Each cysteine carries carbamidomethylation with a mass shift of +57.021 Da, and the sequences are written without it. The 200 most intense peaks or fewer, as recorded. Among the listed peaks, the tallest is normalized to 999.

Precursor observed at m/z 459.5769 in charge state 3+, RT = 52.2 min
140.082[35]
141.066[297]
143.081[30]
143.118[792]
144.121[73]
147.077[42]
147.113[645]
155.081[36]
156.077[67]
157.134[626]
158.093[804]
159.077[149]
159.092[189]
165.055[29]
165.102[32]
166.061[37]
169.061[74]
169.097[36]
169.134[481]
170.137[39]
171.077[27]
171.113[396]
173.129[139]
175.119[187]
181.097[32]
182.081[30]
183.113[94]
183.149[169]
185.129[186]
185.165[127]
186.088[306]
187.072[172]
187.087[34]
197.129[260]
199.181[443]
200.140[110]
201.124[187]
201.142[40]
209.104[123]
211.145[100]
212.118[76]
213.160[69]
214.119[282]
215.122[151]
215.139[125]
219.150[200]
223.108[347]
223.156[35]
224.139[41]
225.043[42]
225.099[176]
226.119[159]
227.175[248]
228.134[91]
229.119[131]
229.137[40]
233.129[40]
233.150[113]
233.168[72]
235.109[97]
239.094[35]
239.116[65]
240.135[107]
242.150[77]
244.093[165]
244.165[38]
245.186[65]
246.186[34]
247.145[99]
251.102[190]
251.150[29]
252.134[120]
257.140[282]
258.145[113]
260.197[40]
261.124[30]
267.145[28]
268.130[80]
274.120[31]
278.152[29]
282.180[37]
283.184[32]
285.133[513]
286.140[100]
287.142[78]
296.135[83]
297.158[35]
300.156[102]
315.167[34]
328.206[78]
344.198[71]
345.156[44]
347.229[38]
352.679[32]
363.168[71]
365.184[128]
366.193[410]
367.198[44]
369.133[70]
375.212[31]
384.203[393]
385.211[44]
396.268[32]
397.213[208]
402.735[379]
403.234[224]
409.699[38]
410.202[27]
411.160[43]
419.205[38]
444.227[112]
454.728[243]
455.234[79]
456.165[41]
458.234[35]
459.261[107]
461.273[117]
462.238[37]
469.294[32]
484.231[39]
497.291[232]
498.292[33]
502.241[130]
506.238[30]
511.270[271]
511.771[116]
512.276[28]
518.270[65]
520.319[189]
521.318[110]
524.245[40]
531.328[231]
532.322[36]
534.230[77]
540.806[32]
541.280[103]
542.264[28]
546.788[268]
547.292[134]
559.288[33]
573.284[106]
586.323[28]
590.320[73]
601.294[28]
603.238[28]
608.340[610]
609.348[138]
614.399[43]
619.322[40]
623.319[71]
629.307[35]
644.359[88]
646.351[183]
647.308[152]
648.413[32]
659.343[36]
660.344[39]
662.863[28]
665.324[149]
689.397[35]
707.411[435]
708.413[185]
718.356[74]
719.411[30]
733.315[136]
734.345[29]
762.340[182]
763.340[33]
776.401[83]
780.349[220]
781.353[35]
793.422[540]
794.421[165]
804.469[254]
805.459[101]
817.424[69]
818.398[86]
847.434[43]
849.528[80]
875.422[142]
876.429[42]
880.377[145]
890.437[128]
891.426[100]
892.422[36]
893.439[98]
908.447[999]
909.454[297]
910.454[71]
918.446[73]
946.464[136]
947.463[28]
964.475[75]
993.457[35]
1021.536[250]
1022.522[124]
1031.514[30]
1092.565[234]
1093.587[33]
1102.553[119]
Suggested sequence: NAVALDFDRVEK, probability 99%
Mods: none
Monoisotopic mass: 1375.7096 Da
Precursor error: -0.5 ppm
Explained intensity: 27%
Protein: Low-density lipoprotein receptor-related protein 2 (LRP2, F6ZGI6)
Taxon: Equus caballus
Observed mass: 1375.709 Da
Peptide ends: one end was not made by the enzyme
Order taken from the database: N1-A2, R9-E11
Ion assignments: y1 = 147.113 | a2 = 158.093 | b2-NH3 = 169.061 | b2 = 186.088 | internal AVA = 242.150 | y2-H2O = 258.145 | b3-H2O = 267.145 | b3-NH3 = 268.130 | internal ALD = 300.156 | y5-NH3^2 = 315.167 | y6^2 = 397.213 | internal FDR = 419.205 | y7^2 = 454.728 | y7^2 13C = 455.234 | y8^2 = 511.270 | y8^2 13C = 511.771 | y8^2 13C2 = 512.276 | internal FDRV = 518.270 | y4 = 531.328 | internal DFDR = 534.230 | y9^2 = 546.788 | y9^2 13C = 547.292 | y5 = 646.351 | y6-NH3 = 776.401 | y6 = 793.422 | y6 13C = 794.421 | y7-H2O = 890.437 | y7-NH3 = 891.426 | y7-NH3 13C = 892.422 | y7 = 908.447 | y7 13C = 909.454 | y7 13C2 = 910.454 | y8 = 1021.536 | y9 = 1092.565

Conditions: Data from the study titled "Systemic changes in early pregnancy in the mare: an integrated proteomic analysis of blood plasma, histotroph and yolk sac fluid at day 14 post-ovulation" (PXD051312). Sampled organism(s): Equus caballus. The protease used was trypsin. The data were collected using HCD fragmentation.